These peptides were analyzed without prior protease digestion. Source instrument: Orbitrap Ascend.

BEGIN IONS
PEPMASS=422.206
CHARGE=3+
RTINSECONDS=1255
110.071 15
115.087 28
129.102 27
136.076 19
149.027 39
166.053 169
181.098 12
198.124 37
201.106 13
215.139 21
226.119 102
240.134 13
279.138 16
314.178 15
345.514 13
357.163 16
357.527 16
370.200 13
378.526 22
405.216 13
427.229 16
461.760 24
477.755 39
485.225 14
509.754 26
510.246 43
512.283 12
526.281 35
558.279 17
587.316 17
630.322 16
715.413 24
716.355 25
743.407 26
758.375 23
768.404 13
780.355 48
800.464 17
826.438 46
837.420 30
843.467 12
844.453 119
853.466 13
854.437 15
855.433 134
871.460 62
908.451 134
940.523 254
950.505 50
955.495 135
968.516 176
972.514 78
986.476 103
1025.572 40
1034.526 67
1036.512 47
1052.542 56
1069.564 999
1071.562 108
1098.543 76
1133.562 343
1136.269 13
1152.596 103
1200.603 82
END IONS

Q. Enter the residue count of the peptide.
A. Residue count: 10.

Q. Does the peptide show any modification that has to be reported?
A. Modified: yes (oxidation on M10).

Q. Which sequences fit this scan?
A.
1. MPQKERESIM[+15.9949] - high

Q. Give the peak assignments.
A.
166.053  y1
201.106  a2
215.139  y2-CH4SO
279.138  y2
357.163  b3
378.526  y9+++
485.225  b8-NH3++
509.754  y8-H2O++
510.246  y8-NH3++
558.279  y9-H2O++
587.316  y5-CH4SO
716.355  y6-CH4SO
768.404  internal-PQKERE
780.355  y6
844.453  y7-CH4SO
908.451  y7
972.514  y8-CH4SO
986.476  b8
1036.512  y8
1069.564  y9-CH4SO
1133.562  y9